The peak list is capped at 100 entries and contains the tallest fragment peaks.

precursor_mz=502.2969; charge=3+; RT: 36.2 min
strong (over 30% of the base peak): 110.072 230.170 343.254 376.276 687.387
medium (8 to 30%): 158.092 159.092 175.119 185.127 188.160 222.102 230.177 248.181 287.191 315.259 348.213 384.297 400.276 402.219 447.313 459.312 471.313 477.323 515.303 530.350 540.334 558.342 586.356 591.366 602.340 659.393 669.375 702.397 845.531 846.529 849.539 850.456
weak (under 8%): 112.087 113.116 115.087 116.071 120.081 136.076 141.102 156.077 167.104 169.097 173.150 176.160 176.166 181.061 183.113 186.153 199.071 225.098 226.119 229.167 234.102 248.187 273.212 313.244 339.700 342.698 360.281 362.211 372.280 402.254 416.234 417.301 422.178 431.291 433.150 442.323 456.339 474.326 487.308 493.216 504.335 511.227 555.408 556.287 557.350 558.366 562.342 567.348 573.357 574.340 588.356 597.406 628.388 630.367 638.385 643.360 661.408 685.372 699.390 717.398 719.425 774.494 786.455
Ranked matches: {"[TMT6plex]-LQSEVQNTK[TMT6plex]": 0.99}
Theoretical neutral mass: 1503.8663 Da
Matched intensity: 43%
Bonds covered: 8 of 8
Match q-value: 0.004
Precursor neutral mass: 1503.869 Da
Stretches of unproven order: none
Annotated peaks: 230.170 -> intact tag, 376.276 -> y1, 687.387 -> b4, 343.254 -> b1, 471.313 -> b2, 659.393 -> a4, 591.366 -> y3, 558.342 -> b3, 315.259 -> a1, 477.323 -> y2, 459.312 -> y2-H2O, 540.334 -> b3-H2O, 669.375 -> b4-H2O, 702.397 -> y4-NH3, 530.350 -> a3, 574.340 -> y3-NH3, 786.455 -> b5, 573.357 -> y3-H2O, 719.425 -> y4

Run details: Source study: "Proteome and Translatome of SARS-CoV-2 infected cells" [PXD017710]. The analysed material came from Homo sapiens. The peptides come from proteins digested with trypsin. Instrument used: Q Exactive HF. Fragmentation used: HCD.